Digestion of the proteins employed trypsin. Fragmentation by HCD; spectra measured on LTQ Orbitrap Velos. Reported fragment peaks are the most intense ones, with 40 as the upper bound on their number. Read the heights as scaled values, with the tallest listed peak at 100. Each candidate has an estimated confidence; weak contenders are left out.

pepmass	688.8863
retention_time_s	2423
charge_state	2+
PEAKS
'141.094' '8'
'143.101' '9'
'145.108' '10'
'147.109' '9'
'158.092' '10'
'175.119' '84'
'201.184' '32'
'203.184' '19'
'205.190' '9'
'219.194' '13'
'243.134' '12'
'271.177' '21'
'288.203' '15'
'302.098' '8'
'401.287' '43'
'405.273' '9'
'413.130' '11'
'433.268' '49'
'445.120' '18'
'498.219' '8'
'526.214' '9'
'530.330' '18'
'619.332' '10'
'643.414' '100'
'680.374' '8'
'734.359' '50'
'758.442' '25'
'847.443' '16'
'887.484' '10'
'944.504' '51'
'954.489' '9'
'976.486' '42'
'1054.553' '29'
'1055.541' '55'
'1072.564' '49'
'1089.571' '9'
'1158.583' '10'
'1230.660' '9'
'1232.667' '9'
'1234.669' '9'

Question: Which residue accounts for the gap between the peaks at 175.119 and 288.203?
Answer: Between the peaks lies a gap of 113.084, matching leucine or isoleucine (L/I), for which the residue mass is 113.084.

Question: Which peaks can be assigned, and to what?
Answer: 175.119 = y1 | 288.203 = y2 | 401.287 = y3 | 530.330 = y4 | 643.414 = y5 | 758.442 = y6 | 887.484 = y7 | 944.504 = y8 | 433.268 = b1 | 619.332 = b3 | 734.359 = b4 | 847.443 = b5 | 976.486 = b6 | 1089.571 = b7 | 158.092 = y1-17 | 271.177 = y2-17 | 405.273 = a1 | 680.374 = prec-17^2+ | 243.134 = internal IE | 302.098 = internal GED

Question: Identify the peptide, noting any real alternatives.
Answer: [+304.2054]-QGEDIEIIR - 99%

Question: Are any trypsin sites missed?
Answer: No site was missed.

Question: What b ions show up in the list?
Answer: b1, b3, b4, b5, b6 and b7.

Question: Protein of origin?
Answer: FYN-binding protein 1 (Fyb1, D3ZIE4, Rattus norvegicus), residues 532 to 540 (shared; other genes: 1).

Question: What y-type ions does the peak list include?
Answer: y1, y2, y3, y4, y5, y6, y7 and y8.